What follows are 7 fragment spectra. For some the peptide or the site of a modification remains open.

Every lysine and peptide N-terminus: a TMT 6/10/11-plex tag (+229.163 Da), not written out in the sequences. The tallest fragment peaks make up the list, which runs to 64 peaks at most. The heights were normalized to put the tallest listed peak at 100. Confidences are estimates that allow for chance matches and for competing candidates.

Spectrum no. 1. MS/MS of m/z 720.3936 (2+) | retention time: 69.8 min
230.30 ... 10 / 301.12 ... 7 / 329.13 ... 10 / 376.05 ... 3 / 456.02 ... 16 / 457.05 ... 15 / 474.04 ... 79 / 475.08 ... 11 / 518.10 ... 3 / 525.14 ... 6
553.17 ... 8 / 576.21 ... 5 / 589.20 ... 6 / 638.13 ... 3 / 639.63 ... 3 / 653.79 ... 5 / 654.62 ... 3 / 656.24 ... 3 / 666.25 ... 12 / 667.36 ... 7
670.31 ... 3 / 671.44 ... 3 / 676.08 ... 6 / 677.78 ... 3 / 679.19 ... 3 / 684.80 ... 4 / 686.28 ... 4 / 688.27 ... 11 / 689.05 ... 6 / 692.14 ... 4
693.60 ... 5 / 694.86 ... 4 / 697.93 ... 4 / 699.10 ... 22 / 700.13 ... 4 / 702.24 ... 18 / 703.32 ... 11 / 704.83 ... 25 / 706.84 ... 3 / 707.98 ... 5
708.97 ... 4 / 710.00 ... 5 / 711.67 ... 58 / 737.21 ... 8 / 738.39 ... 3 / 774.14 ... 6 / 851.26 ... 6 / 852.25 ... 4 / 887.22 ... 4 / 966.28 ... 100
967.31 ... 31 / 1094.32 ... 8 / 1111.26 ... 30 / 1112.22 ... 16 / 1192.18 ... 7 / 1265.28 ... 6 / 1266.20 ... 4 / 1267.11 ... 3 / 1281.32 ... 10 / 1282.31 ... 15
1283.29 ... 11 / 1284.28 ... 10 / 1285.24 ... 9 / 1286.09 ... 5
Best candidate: VE(-18.01)IIANDQGNR
How sure: fair
Competing matches: VE(-18.01)ILANDQGNR, speculative
The sequence fits with Ile and with Leu.
Peak labels, taking the likeliest candidate:
230.30 ... 10 unassigned / 301.12 ... 7 a1 / 329.13 ... 10 b1 / 376.05 ... 3 unassigned / 456.02 ... 16 y4-H2O / 457.05 ... 15 unassigned / 474.04 ... 79 y4 / 475.08 ... 11 y4 M+1 / 518.10 ... 3 unassigned / 525.14 ... 6 a3
553.17 ... 8 b3 / 576.21 ... 5 unassigned / 589.20 ... 6 y5 / 638.13 ... 3 a4 / 639.63 ... 3 unassigned / 653.79 ... 5 unassigned / 654.62 ... 3 unassigned / 656.24 ... 3 unassigned / 666.25 ... 12 b4 / 667.36 ... 7 b4 M+1
670.31 ... 3 unassigned / 671.44 ... 3 unassigned / 676.08 ... 6 unassigned / 677.78 ... 3 unassigned / 679.19 ... 3 unassigned / 684.80 ... 4 unassigned / 686.28 ... 4 unassigned / 688.27 ... 11 unassigned / 689.05 ... 6 unassigned / 692.14 ... 4 unassigned
693.60 ... 5 unassigned / 694.86 ... 4 unassigned / 697.93 ... 4 unassigned / 699.10 ... 22 unassigned / 700.13 ... 4 unassigned / 702.24 ... 18 unassigned / 703.32 ... 11 unassigned / 704.83 ... 25 unassigned / 706.84 ... 3 unassigned / 707.98 ... 5 unassigned
708.97 ... 4 unassigned / 710.00 ... 5 unassigned / 711.67 ... 58 parent-H2O++ / 737.21 ... 8 b5 / 738.39 ... 3 b5 M+1 / 774.14 ... 6 y7 / 851.26 ... 6 b6 / 852.25 ... 4 b6 M+1 / 887.22 ... 4 y8 / 966.28 ... 100 b7
967.31 ... 31 b7 M+1 / 1094.32 ... 8 unassigned / 1111.26 ... 30 y10 / 1112.22 ... 16 y10 M+1 / 1192.18 ... 7 unassigned / 1265.28 ... 6 unassigned / 1266.20 ... 4 unassigned / 1267.11 ... 3 unassigned / 1281.32 ... 10 unassigned / 1282.31 ... 15 unassigned
1283.29 ... 11 unassigned / 1284.28 ... 10 unassigned / 1285.24 ... 9 unassigned / 1286.09 ... 5 unassigned

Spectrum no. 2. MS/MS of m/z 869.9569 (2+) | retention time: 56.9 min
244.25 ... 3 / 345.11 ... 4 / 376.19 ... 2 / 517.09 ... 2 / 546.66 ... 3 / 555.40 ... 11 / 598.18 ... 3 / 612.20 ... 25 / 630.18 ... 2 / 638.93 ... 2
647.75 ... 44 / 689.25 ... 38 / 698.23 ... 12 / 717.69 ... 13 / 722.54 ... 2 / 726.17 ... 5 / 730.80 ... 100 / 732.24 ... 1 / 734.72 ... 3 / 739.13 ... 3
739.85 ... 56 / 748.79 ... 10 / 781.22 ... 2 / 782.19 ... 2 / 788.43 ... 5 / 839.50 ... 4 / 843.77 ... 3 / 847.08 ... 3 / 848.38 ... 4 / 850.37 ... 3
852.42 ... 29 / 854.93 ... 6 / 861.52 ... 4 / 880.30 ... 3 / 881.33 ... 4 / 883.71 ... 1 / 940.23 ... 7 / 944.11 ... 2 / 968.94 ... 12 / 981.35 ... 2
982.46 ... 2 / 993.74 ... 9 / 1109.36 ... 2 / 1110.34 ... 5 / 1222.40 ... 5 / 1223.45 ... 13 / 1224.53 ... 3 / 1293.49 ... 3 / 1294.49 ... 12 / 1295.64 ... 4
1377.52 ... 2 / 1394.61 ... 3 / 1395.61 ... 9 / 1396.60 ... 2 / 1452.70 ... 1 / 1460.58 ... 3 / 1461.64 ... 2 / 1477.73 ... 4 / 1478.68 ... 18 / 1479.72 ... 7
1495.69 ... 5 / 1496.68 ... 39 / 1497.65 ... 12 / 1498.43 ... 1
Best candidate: GHNGWVTQIATTPQ
How sure: firm
Competing matches: none
Theoretical neutral mass: 1737.9001 Da
Termini: one end was not made by the enzyme
Peak labels:
244.25 ... 3 y2 / 345.11 ... 4 y3 / 376.19 ... 2 unassigned / 517.09 ... 2 unassigned / 546.66 ... 3 unassigned / 555.40 ... 11 b8++ / 598.18 ... 3 unassigned / 612.20 ... 25 y6-H2O or b9++ / 630.18 ... 2 unassigned / 638.93 ... 2 unassigned
647.75 ... 44 b10++ / 689.25 ... 38 unassigned / 698.23 ... 12 b11++ / 717.69 ... 13 unassigned / 722.54 ... 2 unassigned / 726.17 ... 5 unassigned / 730.80 ... 100 unassigned / 732.24 ... 1 unassigned / 734.72 ... 3 unassigned / 739.13 ... 3 unassigned
739.85 ... 56 unassigned / 748.79 ... 10 b12++ / 781.22 ... 2 b5 / 782.19 ... 2 unassigned / 788.43 ... 5 unassigned / 839.50 ... 4 unassigned / 843.77 ... 3 unassigned / 847.08 ... 3 unassigned / 848.38 ... 4 unassigned / 850.37 ... 3 unassigned
852.42 ... 29 a6 / 854.93 ... 6 unassigned / 861.52 ... 4 unassigned / 880.30 ... 3 b6 / 881.33 ... 4 unassigned / 883.71 ... 1 unassigned / 940.23 ... 7 unassigned / 944.11 ... 2 unassigned / 968.94 ... 12 unassigned / 981.35 ... 2 unassigned
982.46 ... 2 unassigned / 993.74 ... 9 unassigned / 1109.36 ... 2 unassigned / 1110.34 ... 5 unassigned / 1222.40 ... 5 unassigned / 1223.45 ... 13 unassigned / 1224.53 ... 3 unassigned / 1293.49 ... 3 b10 / 1294.49 ... 12 unassigned / 1295.64 ... 4 unassigned
1377.52 ... 2 unassigned / 1394.61 ... 3 b11 / 1395.61 ... 9 unassigned / 1396.60 ... 2 unassigned / 1452.70 ... 1 unassigned / 1460.58 ... 3 unassigned / 1461.64 ... 2 unassigned / 1477.73 ... 4 b12-H2O / 1478.68 ... 18 b12-NH3 / 1479.72 ... 7 b12-NH3 M+1
1495.69 ... 5 b12 / 1496.68 ... 39 unassigned / 1497.65 ... 12 unassigned / 1498.43 ... 1 unassigned

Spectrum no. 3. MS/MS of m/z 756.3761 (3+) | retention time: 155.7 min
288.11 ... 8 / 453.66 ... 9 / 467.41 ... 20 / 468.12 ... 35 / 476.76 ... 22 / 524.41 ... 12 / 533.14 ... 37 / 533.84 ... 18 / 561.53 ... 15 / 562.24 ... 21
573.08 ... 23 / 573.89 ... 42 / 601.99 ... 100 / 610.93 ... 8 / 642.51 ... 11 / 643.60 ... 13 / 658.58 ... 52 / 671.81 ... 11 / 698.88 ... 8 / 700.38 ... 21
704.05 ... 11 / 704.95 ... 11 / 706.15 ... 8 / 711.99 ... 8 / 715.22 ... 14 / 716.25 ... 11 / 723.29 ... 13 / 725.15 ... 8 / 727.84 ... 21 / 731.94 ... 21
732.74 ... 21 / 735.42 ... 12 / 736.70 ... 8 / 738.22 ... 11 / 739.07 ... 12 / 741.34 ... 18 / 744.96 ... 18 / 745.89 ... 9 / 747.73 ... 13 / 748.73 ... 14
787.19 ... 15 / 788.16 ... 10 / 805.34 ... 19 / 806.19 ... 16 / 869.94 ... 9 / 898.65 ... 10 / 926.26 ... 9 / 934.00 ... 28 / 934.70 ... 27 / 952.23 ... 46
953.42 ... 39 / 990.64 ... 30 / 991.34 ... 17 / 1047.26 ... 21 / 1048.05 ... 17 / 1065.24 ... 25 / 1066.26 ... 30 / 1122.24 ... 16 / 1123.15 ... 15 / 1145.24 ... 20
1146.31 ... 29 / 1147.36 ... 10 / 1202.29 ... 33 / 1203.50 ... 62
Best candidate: STNGDTFLGGE(-18.01)DFDQALLR
How sure: speculative
Competing matches: STNGDTFLGGED(-18.01)FDQALLR, speculative; STNGDTFLGGEDFD(-18.01)QALLR, speculative
These differ only in where the modification sits.
Peak labels, taking the likeliest candidate:
288.11 ... 8 y2 / 453.66 ... 9 unassigned / 467.41 ... 20 unassigned / 468.12 ... 35 unassigned / 476.76 ... 22 unassigned / 524.41 ... 12 unassigned / 533.14 ... 37 b8++ / 533.84 ... 18 unassigned / 561.53 ... 15 b9++ / 562.24 ... 21 unassigned
573.08 ... 23 y10++ / 573.89 ... 42 unassigned / 601.99 ... 100 y11++ / 610.93 ... 8 unassigned / 642.51 ... 11 unassigned / 643.60 ... 13 unassigned / 658.58 ... 52 y12++ / 671.81 ... 11 unassigned / 698.88 ... 8 unassigned / 700.38 ... 21 unassigned
704.05 ... 11 b5 / 704.95 ... 11 unassigned / 706.15 ... 8 unassigned / 711.99 ... 8 unassigned / 715.22 ... 14 y6 / 716.25 ... 11 unassigned / 723.29 ... 13 unassigned / 725.15 ... 8 unassigned / 727.84 ... 21 unassigned / 731.94 ... 21 y13++
732.74 ... 21 unassigned / 735.42 ... 12 unassigned / 736.70 ... 8 unassigned / 738.22 ... 11 unassigned / 739.07 ... 12 unassigned / 741.34 ... 18 unassigned / 744.96 ... 18 unassigned / 745.89 ... 9 unassigned / 747.73 ... 13 unassigned / 748.73 ... 14 unassigned
787.19 ... 15 b6-H2O / 788.16 ... 10 unassigned / 805.34 ... 19 b6 / 806.19 ... 16 unassigned / 869.94 ... 9 unassigned / 898.65 ... 10 unassigned / 926.26 ... 9 unassigned / 934.00 ... 28 unassigned / 934.70 ... 27 unassigned / 952.23 ... 46 b7
953.42 ... 39 unassigned / 990.64 ... 30 unassigned / 991.34 ... 17 unassigned / 1047.26 ... 21 b8-H2O or b18++ / 1048.05 ... 17 unassigned / 1065.24 ... 25 b8 / 1066.26 ... 30 unassigned / 1122.24 ... 16 b9 / 1123.15 ... 15 unassigned / 1145.24 ... 20 y10
1146.31 ... 29 unassigned / 1147.36 ... 10 unassigned / 1202.29 ... 33 y11 / 1203.50 ... 62 unassigned

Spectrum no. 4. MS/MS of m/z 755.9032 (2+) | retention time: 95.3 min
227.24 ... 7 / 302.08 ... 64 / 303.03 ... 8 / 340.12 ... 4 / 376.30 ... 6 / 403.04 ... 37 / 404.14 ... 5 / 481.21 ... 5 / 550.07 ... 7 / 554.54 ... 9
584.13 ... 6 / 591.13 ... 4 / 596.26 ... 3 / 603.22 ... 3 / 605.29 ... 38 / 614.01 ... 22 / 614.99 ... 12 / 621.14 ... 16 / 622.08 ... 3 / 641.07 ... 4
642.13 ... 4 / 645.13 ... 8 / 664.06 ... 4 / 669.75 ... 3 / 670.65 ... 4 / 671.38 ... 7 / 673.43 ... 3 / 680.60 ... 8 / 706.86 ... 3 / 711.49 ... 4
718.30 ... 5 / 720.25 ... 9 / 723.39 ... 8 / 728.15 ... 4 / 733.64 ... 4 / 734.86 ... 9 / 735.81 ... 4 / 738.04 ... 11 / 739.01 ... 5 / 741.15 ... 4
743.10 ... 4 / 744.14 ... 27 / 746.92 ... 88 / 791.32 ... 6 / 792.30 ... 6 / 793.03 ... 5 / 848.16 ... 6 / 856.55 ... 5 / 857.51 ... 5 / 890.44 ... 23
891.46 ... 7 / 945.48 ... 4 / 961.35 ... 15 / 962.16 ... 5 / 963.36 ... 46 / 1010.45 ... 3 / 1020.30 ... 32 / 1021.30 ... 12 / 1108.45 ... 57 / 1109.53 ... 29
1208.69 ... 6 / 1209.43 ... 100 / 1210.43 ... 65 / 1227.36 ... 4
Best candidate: ITPSYVAFTPEG
How sure: fair
Competing matches: none
Peak labels:
227.24 ... 7 unassigned / 302.08 ... 64 y3 / 303.03 ... 8 unassigned / 340.12 ... 4 unassigned / 376.30 ... 6 unassigned / 403.04 ... 37 y4 / 404.14 ... 5 y4 M+1 / 481.21 ... 5 unassigned / 550.07 ... 7 y5 / 554.54 ... 9 unassigned
584.13 ... 6 unassigned / 591.13 ... 4 unassigned / 596.26 ... 3 unassigned / 603.22 ... 3 y6-H2O / 605.29 ... 38 unassigned / 614.01 ... 22 unassigned / 614.99 ... 12 unassigned / 621.14 ... 16 y6 / 622.08 ... 3 y6 M+1 / 641.07 ... 4 unassigned
642.13 ... 4 unassigned / 645.13 ... 8 unassigned / 664.06 ... 4 unassigned / 669.75 ... 3 unassigned / 670.65 ... 4 unassigned / 671.38 ... 7 unassigned / 673.43 ... 3 unassigned / 680.60 ... 8 unassigned / 706.86 ... 3 unassigned / 711.49 ... 4 unassigned
718.30 ... 5 unassigned / 720.25 ... 9 y7 / 723.39 ... 8 unassigned / 728.15 ... 4 unassigned / 733.64 ... 4 unassigned / 734.86 ... 9 unassigned / 735.81 ... 4 unassigned / 738.04 ... 11 unassigned / 739.01 ... 5 unassigned / 741.15 ... 4 unassigned
743.10 ... 4 unassigned / 744.14 ... 27 unassigned / 746.92 ... 88 parent-H2O++ / 791.32 ... 6 b5 / 792.30 ... 6 unassigned / 793.03 ... 5 unassigned / 848.16 ... 6 unassigned / 856.55 ... 5 unassigned / 857.51 ... 5 unassigned / 890.44 ... 23 b6
891.46 ... 7 b6 M+1 / 945.48 ... 4 unassigned / 961.35 ... 15 b7 / 962.16 ... 5 b7 M+1 / 963.36 ... 46 unassigned / 1010.45 ... 3 unassigned / 1020.30 ... 32 unassigned / 1021.30 ... 12 unassigned / 1108.45 ... 57 b8 / 1109.53 ... 29 b8 M+1
1208.69 ... 6 unassigned / 1209.43 ... 100 b9 / 1210.43 ... 65 b9 M+1 / 1227.36 ... 4 unassigned

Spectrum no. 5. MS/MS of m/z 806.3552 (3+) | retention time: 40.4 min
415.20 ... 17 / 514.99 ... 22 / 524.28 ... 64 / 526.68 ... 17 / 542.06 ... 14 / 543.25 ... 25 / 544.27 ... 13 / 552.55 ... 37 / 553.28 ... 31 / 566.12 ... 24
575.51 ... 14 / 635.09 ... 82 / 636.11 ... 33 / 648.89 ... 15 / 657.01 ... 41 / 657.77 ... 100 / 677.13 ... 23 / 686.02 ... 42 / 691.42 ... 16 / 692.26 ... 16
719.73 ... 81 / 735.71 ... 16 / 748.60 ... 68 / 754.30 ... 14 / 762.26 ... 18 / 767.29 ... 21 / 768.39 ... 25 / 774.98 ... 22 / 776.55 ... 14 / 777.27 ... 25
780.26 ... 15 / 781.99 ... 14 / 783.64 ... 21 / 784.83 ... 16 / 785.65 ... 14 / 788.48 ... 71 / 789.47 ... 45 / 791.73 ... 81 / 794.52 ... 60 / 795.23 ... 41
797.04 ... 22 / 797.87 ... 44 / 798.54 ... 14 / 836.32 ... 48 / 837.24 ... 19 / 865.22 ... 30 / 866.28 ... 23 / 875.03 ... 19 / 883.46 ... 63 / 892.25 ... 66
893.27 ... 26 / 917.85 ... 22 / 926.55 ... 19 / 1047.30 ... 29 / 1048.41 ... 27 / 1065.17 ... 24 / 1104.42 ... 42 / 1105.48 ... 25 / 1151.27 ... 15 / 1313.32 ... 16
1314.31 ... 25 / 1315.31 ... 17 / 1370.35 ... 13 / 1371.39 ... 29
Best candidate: NM(+15.99)GGPYGGGNYGPGGS(-18.01)GGSGGYGGR
How sure: speculative
Competing matches: NM(+15.99)GGPYGGGNYGPGGSGGS(-18.01)GGYGGR, speculative
These differ only in where the modification sits.
Peak labels, taking the likeliest candidate:
415.20 ... 17 unassigned / 514.99 ... 22 unassigned / 524.28 ... 64 y13++ / 526.68 ... 17 unassigned / 542.06 ... 14 unassigned / 543.25 ... 25 unassigned / 544.27 ... 13 unassigned / 552.55 ... 37 y14++ / 553.28 ... 31 unassigned / 566.12 ... 24 y6
575.51 ... 14 unassigned / 635.09 ... 82 unassigned / 636.11 ... 33 unassigned / 648.89 ... 15 unassigned / 657.01 ... 41 unassigned / 657.77 ... 100 unassigned / 677.13 ... 23 unassigned / 686.02 ... 42 b12++ / 691.42 ... 16 y16++ / 692.26 ... 16 unassigned
719.73 ... 81 y17++ / 735.71 ... 16 unassigned / 748.60 ... 68 y18++ / 754.30 ... 14 unassigned / 762.26 ... 18 unassigned / 767.29 ... 21 y9 / 768.39 ... 25 unassigned / 774.98 ... 22 unassigned / 776.55 ... 14 unassigned / 777.27 ... 25 y19++
780.26 ... 15 unassigned / 781.99 ... 14 unassigned / 783.64 ... 21 unassigned / 784.83 ... 16 unassigned / 785.65 ... 14 unassigned / 788.48 ... 71 unassigned / 789.47 ... 45 unassigned / 791.73 ... 81 b15++ / 794.52 ... 60 unassigned / 795.23 ... 41 unassigned
797.04 ... 22 unassigned / 797.87 ... 44 unassigned / 798.54 ... 14 unassigned / 836.32 ... 48 y10 / 837.24 ... 19 y10 M+1 / 865.22 ... 30 b6 / 866.28 ... 23 unassigned / 875.03 ... 19 unassigned / 883.46 ... 63 unassigned / 892.25 ... 66 unassigned
893.27 ... 26 unassigned / 917.85 ... 22 unassigned / 926.55 ... 19 b19++ or y22-H2O++ / 1047.30 ... 29 y13 / 1048.41 ... 27 unassigned / 1065.17 ... 24 b22++ / 1104.42 ... 42 y14 / 1105.48 ... 25 y14 M+1 / 1151.27 ... 15 unassigned / 1313.32 ... 16 b11
1314.31 ... 25 unassigned / 1315.31 ... 17 unassigned / 1370.35 ... 13 b12 / 1371.39 ... 29 unassigned

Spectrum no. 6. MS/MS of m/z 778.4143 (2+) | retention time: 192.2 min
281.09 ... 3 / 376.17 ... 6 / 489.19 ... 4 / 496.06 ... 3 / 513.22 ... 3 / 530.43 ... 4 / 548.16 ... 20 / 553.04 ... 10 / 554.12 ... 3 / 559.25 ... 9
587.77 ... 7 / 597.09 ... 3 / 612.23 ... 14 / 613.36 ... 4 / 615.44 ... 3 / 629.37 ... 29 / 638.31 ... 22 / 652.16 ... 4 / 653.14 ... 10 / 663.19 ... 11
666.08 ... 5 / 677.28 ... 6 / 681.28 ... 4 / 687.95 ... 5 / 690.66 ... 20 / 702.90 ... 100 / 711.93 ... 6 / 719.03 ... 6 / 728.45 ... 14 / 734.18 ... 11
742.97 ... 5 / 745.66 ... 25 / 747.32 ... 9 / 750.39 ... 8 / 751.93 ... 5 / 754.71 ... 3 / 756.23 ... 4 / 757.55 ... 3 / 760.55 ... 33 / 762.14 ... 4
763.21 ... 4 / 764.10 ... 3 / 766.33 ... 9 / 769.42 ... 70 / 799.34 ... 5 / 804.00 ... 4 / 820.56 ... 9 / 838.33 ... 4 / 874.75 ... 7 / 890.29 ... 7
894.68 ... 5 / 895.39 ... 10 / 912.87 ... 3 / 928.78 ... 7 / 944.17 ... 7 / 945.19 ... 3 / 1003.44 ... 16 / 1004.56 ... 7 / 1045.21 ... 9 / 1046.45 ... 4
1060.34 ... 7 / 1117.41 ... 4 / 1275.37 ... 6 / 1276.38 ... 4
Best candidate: VIAVYDLGGGTFD
How sure: firm
Competing matches: none
Theoretical neutral mass: 1554.8133 Da
Termini: one end was not made by the enzyme
Peak labels:
281.09 ... 3 y2 / 376.17 ... 6 unassigned / 489.19 ... 4 unassigned / 496.06 ... 3 y5 / 513.22 ... 3 b3 / 530.43 ... 4 unassigned / 548.16 ... 20 unassigned / 553.04 ... 10 y6 / 554.12 ... 3 y6 M+1 / 559.25 ... 9 unassigned
587.77 ... 7 unassigned / 597.09 ... 3 unassigned / 612.23 ... 14 b4 / 613.36 ... 4 b4 M+1 / 615.44 ... 3 unassigned / 629.37 ... 29 unassigned / 638.31 ... 22 unassigned / 652.16 ... 4 unassigned / 653.14 ... 10 unassigned / 663.19 ... 11 unassigned
666.08 ... 5 y7 / 677.28 ... 6 unassigned / 681.28 ... 4 unassigned / 687.95 ... 5 unassigned / 690.66 ... 20 unassigned / 702.90 ... 100 unassigned / 711.93 ... 6 unassigned / 719.03 ... 6 unassigned / 728.45 ... 14 unassigned / 734.18 ... 11 unassigned
742.97 ... 5 unassigned / 745.66 ... 25 unassigned / 747.32 ... 9 a5 / 750.39 ... 8 unassigned / 751.93 ... 5 unassigned / 754.71 ... 3 unassigned / 756.23 ... 4 unassigned / 757.55 ... 3 unassigned / 760.55 ... 33 unassigned / 762.14 ... 4 unassigned
763.21 ... 4 y8-H2O / 764.10 ... 3 unassigned / 766.33 ... 9 unassigned / 769.42 ... 70 parent-H2O++ / 799.34 ... 5 unassigned / 804.00 ... 4 unassigned / 820.56 ... 9 unassigned / 838.33 ... 4 unassigned / 874.75 ... 7 unassigned / 890.29 ... 7 b6
894.68 ... 5 unassigned / 895.39 ... 10 unassigned / 912.87 ... 3 unassigned / 928.78 ... 7 unassigned / 944.17 ... 7 y9 / 945.19 ... 3 y9 M+1 / 1003.44 ... 16 b7 / 1004.56 ... 7 b7 M+1 / 1045.21 ... 9 unassigned / 1046.45 ... 4 unassigned
1060.34 ... 7 b8 / 1117.41 ... 4 b9 / 1275.37 ... 6 b11 / 1276.38 ... 4 b11 M+1

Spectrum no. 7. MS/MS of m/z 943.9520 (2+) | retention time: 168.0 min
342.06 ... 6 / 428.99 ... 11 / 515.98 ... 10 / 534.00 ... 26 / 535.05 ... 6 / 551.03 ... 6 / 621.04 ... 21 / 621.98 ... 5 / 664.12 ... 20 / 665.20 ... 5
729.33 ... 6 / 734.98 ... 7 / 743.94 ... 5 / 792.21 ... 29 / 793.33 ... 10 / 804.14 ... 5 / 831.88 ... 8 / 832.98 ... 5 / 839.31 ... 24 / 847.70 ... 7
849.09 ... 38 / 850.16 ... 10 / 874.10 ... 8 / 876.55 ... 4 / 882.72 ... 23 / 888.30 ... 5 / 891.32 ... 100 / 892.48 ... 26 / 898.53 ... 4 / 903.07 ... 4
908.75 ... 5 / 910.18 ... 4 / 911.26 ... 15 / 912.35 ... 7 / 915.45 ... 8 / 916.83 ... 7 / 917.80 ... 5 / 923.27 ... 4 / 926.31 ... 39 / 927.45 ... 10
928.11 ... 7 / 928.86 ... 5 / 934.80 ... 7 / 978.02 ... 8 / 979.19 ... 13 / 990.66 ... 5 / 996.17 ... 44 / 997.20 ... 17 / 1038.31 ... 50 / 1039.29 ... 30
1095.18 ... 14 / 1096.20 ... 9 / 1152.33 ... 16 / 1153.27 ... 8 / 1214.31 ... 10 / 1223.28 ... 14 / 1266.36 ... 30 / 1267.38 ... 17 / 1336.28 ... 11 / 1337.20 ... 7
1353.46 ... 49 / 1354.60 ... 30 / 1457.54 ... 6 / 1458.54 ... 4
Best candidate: SSFLQVFNNSPDESS
How sure: firm
Competing matches: none
Theoretical neutral mass: 1885.8897 Da
Termini: one end was not made by the enzyme
Peak labels:
342.06 ... 6 unassigned / 428.99 ... 11 unassigned / 515.98 ... 10 y5-H2O / 534.00 ... 26 y5 / 535.05 ... 6 y5 M+1 / 551.03 ... 6 b3 / 621.04 ... 21 y6 / 621.98 ... 5 y6 M+1 / 664.12 ... 20 b4 / 665.20 ... 5 b4 M+1
729.33 ... 6 unassigned / 734.98 ... 7 y7 / 743.94 ... 5 unassigned / 792.21 ... 29 b5 / 793.33 ... 10 b5 M+1 / 804.14 ... 5 unassigned / 831.88 ... 8 unassigned / 832.98 ... 5 unassigned / 839.31 ... 24 unassigned / 847.70 ... 7 unassigned
849.09 ... 38 y8 / 850.16 ... 10 y8 M+1 / 874.10 ... 8 unassigned / 876.55 ... 4 unassigned / 882.72 ... 23 unassigned / 888.30 ... 5 unassigned / 891.32 ... 100 b6 / 892.48 ... 26 b6 M+1 / 898.53 ... 4 unassigned / 903.07 ... 4 unassigned
908.75 ... 5 unassigned / 910.18 ... 4 unassigned / 911.26 ... 15 unassigned / 912.35 ... 7 unassigned / 915.45 ... 8 unassigned / 916.83 ... 7 unassigned / 917.80 ... 5 unassigned / 923.27 ... 4 unassigned / 926.31 ... 39 unassigned / 927.45 ... 10 unassigned
928.11 ... 7 unassigned / 928.86 ... 5 unassigned / 934.80 ... 7 parent-H2O++ / 978.02 ... 8 unassigned / 979.19 ... 13 y9-NH3 / 990.66 ... 5 unassigned / 996.17 ... 44 y9 / 997.20 ... 17 y9 M+1 / 1038.31 ... 50 b7 / 1039.29 ... 30 b7 M+1
1095.18 ... 14 y10 / 1096.20 ... 9 y10 M+1 / 1152.33 ... 16 b8 / 1153.27 ... 8 b8 M+1 / 1214.31 ... 10 unassigned / 1223.28 ... 14 y11 / 1266.36 ... 30 b9 / 1267.38 ... 17 b9 M+1 / 1336.28 ... 11 y12 / 1337.20 ... 7 y12 M+1
1353.46 ... 49 b10 / 1354.60 ... 30 b10 M+1 / 1457.54 ... 6 unassigned / 1458.54 ... 4 unassigned

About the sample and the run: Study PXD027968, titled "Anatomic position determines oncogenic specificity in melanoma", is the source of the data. Organism of origin: Homo sapiens. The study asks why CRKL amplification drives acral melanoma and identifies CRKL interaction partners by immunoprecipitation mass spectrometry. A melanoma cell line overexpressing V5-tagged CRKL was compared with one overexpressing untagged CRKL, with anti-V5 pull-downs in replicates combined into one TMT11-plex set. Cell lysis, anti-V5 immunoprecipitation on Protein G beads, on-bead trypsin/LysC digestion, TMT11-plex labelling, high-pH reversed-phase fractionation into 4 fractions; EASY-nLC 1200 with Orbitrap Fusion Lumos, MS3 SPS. Sample details: strain: WM3918; material: melanoma cells; genotype: CRKL overexpression; extract: anti-V5 immunoprecipitation; multiplexed groups: V5-tagged CRKL bait (6 replicates) and untagged CRKL control (5 replicates). Enzyme used for proteolysis: trypsin. These are CID spectra acquired on Orbitrap Fusion Lumos. Expect fragment mass errors of up to 0.5 m/z.